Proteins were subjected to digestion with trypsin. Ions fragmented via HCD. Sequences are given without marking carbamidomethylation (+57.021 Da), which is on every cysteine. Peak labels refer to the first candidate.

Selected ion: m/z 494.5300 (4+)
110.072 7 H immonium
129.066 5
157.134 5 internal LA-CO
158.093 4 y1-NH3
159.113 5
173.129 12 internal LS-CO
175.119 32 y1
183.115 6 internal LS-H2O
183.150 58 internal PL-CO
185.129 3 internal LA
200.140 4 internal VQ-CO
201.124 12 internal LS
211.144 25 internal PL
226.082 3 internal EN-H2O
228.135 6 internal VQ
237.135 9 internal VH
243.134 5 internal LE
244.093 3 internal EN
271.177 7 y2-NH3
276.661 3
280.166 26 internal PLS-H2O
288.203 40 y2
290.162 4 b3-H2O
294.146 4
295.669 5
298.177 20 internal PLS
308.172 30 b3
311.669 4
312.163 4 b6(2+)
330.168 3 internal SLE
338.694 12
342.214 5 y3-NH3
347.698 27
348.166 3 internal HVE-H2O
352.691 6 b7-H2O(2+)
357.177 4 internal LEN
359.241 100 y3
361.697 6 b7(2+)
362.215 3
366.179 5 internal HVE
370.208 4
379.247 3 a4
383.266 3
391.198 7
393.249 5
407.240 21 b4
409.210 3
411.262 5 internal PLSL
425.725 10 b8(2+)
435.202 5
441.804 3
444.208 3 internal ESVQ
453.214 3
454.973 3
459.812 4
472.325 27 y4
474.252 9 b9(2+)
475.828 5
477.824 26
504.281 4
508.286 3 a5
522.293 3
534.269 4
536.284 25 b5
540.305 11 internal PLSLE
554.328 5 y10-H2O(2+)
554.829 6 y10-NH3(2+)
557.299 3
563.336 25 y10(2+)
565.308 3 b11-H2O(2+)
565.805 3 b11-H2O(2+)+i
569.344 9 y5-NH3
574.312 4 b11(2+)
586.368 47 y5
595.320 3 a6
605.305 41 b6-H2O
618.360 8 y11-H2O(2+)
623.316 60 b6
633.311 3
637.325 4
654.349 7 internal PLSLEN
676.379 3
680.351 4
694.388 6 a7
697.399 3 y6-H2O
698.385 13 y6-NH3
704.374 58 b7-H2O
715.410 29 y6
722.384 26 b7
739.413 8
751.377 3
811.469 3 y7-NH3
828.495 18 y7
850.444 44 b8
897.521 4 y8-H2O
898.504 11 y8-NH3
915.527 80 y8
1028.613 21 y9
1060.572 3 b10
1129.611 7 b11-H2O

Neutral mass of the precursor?
1974.091 Da, i.e. (m/z − 1.00728) × 4.

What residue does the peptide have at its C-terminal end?
Arginine, i.e. R.

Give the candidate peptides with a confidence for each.
AVHVESVQPLSLENLALR - firm